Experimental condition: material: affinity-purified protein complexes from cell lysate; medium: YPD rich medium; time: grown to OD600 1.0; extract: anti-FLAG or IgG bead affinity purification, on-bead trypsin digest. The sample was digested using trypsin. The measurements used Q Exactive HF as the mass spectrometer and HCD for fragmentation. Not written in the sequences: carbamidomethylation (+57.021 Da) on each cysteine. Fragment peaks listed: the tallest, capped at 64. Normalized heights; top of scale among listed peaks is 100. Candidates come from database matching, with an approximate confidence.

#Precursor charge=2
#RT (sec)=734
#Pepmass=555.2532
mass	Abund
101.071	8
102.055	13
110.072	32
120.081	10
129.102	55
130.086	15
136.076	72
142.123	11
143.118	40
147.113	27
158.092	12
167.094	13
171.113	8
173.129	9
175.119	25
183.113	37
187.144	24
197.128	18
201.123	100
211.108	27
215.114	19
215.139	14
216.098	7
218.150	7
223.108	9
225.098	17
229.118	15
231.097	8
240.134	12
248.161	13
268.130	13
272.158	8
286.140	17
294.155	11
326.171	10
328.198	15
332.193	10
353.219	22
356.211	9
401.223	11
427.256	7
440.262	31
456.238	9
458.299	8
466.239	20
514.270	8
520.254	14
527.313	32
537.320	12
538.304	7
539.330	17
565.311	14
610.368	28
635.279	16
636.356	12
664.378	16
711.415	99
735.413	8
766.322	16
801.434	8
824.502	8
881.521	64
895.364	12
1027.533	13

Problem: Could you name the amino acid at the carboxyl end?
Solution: Lysine, K.

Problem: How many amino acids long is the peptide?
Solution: 10 residues in total.

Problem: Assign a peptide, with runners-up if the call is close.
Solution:
#1 LTEMDGMNAK - 0.99

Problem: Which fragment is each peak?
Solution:
147.113	y1+
218.150	y2+
332.193	y3+
520.254	y5+
635.279	y6+
766.322	y7+
895.364	y8+
215.139	b2+
129.102	y1-H2O+
130.086	y1-NH3+
201.123	y2-NH3+
197.128	b2-H2O+
326.171	b3-H2O+
187.144	a2+
102.055	immonium E

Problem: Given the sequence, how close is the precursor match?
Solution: m/z calculated: 555.2519. Resulting error: +2.3 ppm.